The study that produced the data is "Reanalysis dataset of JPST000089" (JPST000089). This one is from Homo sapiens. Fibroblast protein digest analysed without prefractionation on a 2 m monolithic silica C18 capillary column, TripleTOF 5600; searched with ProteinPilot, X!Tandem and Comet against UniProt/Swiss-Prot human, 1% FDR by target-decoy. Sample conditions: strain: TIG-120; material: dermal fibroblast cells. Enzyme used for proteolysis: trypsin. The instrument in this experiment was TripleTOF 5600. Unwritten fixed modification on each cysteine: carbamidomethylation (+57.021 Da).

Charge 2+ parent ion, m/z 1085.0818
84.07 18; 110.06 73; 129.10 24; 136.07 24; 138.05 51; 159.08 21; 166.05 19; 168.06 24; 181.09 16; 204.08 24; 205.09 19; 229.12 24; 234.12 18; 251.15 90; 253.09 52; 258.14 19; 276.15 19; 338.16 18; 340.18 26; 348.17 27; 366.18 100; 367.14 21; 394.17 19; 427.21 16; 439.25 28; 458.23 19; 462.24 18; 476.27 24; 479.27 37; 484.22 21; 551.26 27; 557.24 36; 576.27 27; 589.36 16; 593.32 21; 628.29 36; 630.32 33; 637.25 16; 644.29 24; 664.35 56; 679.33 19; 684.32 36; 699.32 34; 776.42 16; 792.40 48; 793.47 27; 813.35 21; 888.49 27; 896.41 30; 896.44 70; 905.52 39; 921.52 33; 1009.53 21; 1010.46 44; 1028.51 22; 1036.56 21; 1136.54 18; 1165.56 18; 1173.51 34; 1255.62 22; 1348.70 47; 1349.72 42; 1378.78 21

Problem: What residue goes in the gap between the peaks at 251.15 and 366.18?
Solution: The gap amounts to 115.03; the matching residue is aspartate (D) at residue mass 115.03.

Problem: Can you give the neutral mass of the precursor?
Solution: Mass (neutral) 2168.149 Da, computed as (m/z − 1.00728) × 2.

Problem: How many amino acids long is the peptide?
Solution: Length: 19 residues.

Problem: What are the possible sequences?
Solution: LHDINAQLVEDQGFLDTLK
Match confidence: 99%

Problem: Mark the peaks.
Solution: 366.18 -> b3, 251.15 -> b2, 896.44 -> b16-NH3^2, 664.35 -> b6, 792.40 -> b7, 479.27 -> b4, 921.52 -> y8, 348.17 -> b3-H2O, 576.27 -> b5-NH3, 476.27 -> y4, 1028.51 -> y18^2, 593.32 -> b5, 1165.56 -> y10, 589.36 -> y5, 776.42 -> y7-NH3

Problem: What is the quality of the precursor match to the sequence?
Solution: The m/z calculates to 1085.0630, so the error is +17.4 ppm.

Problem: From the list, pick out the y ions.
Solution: y4, y5, y8, y10 and y18.